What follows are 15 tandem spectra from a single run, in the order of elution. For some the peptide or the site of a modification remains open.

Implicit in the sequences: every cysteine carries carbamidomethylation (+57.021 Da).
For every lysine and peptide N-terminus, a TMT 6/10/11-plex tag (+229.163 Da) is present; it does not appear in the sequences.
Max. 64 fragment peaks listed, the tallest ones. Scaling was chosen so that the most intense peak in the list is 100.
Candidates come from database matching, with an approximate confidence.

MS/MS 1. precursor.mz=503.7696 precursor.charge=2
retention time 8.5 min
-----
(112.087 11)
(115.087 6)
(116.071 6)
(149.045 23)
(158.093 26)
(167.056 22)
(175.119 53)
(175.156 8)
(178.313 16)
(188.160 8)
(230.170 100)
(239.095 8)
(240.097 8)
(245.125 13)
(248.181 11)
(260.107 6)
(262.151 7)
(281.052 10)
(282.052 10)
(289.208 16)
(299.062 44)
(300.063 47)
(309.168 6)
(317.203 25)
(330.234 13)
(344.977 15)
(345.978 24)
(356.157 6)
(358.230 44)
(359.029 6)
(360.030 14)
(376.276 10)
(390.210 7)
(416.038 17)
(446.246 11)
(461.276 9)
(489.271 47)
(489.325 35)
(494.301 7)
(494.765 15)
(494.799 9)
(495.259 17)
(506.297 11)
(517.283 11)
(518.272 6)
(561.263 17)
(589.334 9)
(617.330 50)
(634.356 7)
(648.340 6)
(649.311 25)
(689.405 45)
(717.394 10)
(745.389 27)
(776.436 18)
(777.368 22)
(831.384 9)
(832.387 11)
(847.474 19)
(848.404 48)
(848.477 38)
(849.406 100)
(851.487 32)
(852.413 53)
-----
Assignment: unidentified

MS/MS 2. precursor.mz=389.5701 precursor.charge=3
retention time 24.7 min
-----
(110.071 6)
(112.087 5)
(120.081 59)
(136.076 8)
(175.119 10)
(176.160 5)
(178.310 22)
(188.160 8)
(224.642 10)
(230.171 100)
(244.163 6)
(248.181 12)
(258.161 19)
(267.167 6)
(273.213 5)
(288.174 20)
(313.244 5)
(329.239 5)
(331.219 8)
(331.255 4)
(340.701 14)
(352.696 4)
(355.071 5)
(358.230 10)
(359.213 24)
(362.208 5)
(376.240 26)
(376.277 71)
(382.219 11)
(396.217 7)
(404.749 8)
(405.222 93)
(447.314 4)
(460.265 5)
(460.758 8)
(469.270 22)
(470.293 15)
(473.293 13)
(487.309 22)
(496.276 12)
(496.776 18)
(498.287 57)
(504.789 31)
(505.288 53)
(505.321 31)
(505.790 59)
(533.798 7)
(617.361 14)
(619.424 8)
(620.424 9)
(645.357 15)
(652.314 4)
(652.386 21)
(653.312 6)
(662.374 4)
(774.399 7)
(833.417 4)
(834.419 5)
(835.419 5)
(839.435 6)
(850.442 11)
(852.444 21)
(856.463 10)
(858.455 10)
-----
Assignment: not identified

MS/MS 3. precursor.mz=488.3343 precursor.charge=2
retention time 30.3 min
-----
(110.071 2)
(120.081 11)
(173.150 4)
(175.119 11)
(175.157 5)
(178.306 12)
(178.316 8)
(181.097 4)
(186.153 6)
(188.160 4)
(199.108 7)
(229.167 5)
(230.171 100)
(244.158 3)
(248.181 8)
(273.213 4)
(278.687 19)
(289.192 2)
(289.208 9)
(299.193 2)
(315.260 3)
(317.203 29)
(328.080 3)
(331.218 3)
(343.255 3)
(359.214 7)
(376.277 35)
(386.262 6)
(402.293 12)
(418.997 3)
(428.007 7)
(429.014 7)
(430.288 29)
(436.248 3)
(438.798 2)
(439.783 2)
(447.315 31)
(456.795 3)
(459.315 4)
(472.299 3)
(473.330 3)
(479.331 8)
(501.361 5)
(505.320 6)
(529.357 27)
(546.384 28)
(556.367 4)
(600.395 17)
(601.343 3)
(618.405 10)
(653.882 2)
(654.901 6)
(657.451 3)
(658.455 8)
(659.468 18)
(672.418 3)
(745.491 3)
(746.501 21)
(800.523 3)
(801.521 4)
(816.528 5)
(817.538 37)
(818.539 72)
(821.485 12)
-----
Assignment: none found

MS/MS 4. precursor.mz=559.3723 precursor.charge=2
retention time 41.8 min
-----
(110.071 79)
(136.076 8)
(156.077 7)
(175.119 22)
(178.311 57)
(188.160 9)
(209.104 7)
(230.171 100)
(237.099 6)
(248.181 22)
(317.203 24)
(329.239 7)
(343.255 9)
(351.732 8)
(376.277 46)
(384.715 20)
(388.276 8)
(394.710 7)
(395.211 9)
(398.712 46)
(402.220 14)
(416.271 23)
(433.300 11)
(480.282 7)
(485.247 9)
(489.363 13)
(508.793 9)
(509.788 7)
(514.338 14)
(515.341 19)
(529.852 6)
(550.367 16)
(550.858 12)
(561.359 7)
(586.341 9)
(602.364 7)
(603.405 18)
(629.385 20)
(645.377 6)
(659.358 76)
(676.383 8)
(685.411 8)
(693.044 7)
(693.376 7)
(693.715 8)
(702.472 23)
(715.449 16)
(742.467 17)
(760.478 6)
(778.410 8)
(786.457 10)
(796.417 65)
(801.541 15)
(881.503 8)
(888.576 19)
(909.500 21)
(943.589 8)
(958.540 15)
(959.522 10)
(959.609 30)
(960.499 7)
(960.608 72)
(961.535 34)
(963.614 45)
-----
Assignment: SVVGGLK - 50%
Assignments:
cleaved tag: 230.171
b1: 317.203
y1: 376.277
a2: 388.276
b2: 416.271
y2: 489.363
b3: 515.341
prec-H2O²⁺: 550.367
prec-NH3²⁺: 550.858
y4: 603.405
b5: 629.385
y5: 702.472
b6: 742.467
y6: 801.541

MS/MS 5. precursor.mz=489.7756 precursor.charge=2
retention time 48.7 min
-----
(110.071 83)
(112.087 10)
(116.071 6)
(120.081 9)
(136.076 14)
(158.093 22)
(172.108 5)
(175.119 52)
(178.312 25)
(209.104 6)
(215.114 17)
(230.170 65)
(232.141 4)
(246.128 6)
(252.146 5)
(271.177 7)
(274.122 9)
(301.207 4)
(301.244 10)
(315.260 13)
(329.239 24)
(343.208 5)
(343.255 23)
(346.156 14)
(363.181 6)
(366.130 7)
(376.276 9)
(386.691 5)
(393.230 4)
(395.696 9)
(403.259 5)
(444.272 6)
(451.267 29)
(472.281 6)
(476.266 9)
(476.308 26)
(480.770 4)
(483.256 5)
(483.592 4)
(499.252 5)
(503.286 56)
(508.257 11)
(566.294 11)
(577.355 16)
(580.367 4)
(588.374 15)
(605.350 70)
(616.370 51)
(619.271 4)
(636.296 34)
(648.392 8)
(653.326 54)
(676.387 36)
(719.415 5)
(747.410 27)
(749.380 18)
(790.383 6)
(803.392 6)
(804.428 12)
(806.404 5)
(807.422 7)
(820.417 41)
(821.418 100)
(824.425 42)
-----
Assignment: no confident match
Part of the spectrum fits: VFEAHSDYIR [z=3] - y1 175.119, y3 451.267, b2 476.308, y4 566.294, b3 605.350, y5 653.326, b4 676.387, y6 790.383

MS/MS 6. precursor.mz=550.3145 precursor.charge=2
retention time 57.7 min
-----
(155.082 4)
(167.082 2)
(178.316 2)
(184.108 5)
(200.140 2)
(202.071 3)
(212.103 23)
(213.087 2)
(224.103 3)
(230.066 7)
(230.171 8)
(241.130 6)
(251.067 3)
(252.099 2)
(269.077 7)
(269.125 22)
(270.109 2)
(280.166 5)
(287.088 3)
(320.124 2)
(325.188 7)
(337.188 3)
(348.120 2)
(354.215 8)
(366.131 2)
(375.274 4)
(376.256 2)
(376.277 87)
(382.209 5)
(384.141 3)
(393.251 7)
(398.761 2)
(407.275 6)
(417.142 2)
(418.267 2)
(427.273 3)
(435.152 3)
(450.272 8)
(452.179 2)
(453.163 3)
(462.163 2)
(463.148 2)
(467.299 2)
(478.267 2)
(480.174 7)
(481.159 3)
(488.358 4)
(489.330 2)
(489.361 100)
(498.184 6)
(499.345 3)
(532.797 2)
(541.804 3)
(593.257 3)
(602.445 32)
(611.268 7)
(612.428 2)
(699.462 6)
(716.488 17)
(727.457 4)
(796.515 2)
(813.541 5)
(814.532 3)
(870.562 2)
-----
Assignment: no peptide assigned

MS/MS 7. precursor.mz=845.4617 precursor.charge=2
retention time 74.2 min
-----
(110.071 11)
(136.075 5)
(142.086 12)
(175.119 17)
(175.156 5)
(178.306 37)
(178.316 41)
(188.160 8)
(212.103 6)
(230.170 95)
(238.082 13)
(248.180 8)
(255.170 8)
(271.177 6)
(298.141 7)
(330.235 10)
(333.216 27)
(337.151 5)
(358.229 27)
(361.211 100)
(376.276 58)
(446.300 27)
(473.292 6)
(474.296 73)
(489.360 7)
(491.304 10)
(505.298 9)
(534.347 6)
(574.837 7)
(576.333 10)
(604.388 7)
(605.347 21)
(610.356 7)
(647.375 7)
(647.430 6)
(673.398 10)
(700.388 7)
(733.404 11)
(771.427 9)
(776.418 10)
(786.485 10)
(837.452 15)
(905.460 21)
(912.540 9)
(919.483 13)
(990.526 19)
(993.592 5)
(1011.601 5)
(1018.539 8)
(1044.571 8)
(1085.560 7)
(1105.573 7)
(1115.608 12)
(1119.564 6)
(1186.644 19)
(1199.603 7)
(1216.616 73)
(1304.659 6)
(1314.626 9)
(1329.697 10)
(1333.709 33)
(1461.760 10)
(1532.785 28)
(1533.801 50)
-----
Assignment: unknown

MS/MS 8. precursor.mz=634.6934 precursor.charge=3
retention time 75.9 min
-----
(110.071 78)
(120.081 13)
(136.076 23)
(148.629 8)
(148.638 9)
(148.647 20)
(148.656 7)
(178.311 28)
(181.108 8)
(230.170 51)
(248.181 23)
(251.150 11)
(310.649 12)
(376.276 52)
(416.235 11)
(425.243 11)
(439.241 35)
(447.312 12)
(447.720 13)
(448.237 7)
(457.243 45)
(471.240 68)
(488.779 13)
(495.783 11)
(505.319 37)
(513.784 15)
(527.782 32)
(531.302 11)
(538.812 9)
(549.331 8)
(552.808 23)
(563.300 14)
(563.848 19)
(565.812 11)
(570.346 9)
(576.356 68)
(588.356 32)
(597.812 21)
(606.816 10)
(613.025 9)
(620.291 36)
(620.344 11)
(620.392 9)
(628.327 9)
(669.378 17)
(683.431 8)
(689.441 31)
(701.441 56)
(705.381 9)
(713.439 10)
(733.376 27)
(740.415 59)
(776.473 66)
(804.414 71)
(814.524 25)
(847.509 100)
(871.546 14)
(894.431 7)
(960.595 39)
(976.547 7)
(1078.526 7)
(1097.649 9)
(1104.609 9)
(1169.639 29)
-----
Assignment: unidentified
Part of the spectrum fits: ADGM(ox)IAHLASLAEK [z=3] - y1 376.276, b2 416.235, y2 505.319, y3 576.356, b4 620.291, y4 689.441, b5 733.376, y5 776.473, b6 804.414, y6 847.509, y7 960.595, y8 1097.649

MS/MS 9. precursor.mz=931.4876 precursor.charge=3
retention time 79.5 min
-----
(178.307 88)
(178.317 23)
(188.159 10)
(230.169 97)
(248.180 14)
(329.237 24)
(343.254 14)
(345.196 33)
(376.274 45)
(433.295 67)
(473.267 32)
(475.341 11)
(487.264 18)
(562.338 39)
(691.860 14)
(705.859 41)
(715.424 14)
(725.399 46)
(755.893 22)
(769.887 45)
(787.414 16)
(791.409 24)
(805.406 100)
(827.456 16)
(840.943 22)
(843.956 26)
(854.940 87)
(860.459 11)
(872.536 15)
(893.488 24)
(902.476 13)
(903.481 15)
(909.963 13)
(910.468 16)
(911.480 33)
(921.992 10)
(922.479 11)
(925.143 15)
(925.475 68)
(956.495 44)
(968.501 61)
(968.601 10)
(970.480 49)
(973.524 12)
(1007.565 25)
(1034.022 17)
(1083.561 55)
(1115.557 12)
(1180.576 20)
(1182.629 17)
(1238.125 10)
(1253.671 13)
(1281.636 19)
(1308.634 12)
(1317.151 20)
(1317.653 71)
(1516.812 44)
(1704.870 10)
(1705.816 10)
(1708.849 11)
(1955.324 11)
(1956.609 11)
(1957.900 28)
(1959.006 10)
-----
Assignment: unassigned
Part of the spectrum fits: SGSGGLREPPNEQAVLNMYEGK [z=3] - y1 376.274, y2 433.295, y3 562.338, y4 725.399, y6 970.480, b8 973.524, y9 1253.671

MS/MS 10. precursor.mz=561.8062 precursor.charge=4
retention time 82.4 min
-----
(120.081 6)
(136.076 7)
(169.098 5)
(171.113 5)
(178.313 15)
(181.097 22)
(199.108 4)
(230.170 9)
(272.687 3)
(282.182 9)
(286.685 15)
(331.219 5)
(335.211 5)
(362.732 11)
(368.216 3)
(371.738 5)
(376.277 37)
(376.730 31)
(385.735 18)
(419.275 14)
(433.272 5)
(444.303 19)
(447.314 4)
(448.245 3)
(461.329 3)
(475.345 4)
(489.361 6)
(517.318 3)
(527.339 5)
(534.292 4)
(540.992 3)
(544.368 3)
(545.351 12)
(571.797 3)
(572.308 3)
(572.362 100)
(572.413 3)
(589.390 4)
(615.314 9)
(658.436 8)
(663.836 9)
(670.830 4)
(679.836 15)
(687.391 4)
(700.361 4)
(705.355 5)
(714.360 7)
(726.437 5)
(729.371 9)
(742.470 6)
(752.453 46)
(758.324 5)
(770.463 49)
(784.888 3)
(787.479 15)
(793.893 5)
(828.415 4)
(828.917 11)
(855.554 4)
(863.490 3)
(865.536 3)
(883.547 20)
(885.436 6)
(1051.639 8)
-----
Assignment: unidentified

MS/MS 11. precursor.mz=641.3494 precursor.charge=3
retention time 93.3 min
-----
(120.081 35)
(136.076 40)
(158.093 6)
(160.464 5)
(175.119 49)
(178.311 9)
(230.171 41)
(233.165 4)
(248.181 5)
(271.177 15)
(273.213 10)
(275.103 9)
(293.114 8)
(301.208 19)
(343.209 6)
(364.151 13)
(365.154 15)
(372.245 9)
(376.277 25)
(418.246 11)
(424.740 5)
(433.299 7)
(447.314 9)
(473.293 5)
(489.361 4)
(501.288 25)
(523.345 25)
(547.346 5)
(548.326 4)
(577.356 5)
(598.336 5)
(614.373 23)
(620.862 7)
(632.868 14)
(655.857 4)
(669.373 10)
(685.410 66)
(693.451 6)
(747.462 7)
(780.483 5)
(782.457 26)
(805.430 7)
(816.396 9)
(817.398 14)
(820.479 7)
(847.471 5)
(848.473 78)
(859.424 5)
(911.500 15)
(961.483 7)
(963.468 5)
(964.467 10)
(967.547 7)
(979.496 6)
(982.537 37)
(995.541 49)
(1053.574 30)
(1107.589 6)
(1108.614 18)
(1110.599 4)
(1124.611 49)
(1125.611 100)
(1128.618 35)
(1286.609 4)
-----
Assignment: LGFEESSYSGIFK - 90%
Theoretical neutral mass: 1921.0239 Da
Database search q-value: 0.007
Stretches of unproven order: L1-F3
Assignments:
immonium F: 120.081
immonium Y: 136.076
cleaved tag: 230.171
y1: 376.277
y2: 523.345
b3: 547.346
y4: 693.451
y5: 780.483
b5: 805.430
b7-H2O: 961.483
b7: 979.496
b10: 1286.609
Looks chimeric with: AAELAYFLR [z=2] - y1 175.119, b2 372.245, b3 501.288, y4 598.336, b4 614.373, y5 669.373, b5 685.410, y6 782.457, b6 848.473, y7 911.500, y8 982.537, b7 995.541

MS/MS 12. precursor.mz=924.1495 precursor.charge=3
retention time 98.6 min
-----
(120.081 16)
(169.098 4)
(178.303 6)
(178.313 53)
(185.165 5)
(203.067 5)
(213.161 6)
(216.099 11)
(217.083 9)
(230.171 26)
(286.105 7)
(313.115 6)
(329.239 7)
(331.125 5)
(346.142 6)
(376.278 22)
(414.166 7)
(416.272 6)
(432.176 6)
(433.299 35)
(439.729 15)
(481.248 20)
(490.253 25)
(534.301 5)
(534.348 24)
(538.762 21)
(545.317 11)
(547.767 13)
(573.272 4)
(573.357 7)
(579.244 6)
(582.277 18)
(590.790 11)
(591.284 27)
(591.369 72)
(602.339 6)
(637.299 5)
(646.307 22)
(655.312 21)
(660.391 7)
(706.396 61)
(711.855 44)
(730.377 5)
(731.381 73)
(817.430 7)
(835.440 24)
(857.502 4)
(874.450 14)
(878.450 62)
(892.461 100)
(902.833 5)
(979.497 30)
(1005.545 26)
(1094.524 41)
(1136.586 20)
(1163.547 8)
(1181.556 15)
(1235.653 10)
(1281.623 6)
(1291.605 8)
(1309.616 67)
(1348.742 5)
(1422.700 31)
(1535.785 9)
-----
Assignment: unknown

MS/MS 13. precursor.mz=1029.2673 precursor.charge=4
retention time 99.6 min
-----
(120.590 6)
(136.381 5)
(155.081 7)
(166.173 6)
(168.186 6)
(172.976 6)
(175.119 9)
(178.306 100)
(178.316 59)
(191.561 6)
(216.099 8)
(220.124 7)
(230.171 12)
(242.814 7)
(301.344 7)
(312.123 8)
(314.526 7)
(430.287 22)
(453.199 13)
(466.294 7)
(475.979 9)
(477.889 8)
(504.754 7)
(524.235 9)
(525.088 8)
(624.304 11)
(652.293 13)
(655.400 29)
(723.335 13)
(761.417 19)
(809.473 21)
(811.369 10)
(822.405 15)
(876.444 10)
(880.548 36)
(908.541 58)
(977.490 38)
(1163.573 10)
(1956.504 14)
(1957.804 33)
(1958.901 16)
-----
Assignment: no confident match

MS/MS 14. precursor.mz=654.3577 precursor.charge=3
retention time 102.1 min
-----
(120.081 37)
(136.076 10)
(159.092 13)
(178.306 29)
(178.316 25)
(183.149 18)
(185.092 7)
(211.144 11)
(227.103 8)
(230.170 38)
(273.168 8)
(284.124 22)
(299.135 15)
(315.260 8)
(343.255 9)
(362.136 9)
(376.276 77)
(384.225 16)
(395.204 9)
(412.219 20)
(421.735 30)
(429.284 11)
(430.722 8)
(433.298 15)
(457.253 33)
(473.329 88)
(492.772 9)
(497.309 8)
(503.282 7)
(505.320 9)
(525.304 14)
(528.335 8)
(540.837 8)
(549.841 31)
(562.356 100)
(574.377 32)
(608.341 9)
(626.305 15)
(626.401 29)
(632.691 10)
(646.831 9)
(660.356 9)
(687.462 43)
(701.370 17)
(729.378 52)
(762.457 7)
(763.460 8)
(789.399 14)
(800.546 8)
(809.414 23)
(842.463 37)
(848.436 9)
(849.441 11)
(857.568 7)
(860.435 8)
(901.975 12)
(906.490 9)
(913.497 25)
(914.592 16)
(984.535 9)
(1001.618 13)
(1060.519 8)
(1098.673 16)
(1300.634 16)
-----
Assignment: unassigned

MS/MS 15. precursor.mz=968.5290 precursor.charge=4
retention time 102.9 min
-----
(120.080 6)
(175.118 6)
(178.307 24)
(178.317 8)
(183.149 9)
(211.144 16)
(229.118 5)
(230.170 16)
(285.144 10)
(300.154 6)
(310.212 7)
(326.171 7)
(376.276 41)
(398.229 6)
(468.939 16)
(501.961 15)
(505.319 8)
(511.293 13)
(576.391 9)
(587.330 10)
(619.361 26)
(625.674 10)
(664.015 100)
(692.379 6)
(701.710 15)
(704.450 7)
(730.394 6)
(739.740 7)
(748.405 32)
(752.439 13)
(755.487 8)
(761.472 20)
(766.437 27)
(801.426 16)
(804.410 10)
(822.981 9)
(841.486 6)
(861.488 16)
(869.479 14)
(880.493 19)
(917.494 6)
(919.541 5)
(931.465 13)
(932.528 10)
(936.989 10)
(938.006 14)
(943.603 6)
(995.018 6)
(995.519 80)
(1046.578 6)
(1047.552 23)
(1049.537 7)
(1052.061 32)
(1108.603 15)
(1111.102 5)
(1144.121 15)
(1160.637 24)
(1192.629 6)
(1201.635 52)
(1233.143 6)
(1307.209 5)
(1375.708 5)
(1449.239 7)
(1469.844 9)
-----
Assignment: not identified

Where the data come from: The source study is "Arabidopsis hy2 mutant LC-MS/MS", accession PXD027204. The sample was prepared from Arabidopsis thaliana. Cleavage enzyme: trypsin. Measured on Orbitrap Fusion Lumos (HCD).